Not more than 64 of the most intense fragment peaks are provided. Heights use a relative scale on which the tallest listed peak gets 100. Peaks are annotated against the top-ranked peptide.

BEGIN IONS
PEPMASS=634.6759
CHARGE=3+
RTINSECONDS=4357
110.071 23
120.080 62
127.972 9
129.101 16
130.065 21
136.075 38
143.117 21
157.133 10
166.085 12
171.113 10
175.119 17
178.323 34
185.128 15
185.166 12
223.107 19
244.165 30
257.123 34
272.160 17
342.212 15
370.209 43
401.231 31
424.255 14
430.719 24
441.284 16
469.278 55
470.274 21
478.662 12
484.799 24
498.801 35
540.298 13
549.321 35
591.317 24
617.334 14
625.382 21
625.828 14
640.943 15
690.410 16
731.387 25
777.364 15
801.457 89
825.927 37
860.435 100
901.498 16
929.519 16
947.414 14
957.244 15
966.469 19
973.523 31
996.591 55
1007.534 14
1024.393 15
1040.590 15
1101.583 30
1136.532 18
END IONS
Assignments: b7 860.435 | y7 801.457 | immonium F 120.080 | b8 973.523 | y7²⁺ 401.231 | y2 244.165 | b9 1101.583 | b6 731.387 | b7²⁺ 430.719 | b4 470.274 | y1-H2O 129.101 | y8 929.519 | b5 617.334
Peptide call: REAIFNELQPM(+15.99)VTIPK (prob. 85%)
Elemental formula: C85H140N22O25S
Theoretical neutral mass: 1901.0081 Da
Precursor error: -1.2 ppm
Intensity explained: 36%
Backbone bonds with an ion: 7 of 15
Species: Rhodotorula toruloides
Precursor neutral mass: 1901.006 Da
Order taken from the database: R1-I4, P10-I14, P15-K16

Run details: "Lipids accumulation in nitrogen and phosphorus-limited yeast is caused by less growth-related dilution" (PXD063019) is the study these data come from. The study covers Yarrowia lipolytica and Rhodotorula toruloides. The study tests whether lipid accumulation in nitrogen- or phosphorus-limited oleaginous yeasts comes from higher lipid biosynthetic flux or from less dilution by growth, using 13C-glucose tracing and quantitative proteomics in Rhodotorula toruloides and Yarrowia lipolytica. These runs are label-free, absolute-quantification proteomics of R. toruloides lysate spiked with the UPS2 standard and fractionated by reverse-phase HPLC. Conditions of this sample: strain: IFO0880; material: cells; method: label-free data-dependent acquisition, Orbitrap Fusion Lumos. Cleavage enzyme: trypsin. Fragmentation was carried out by HCD.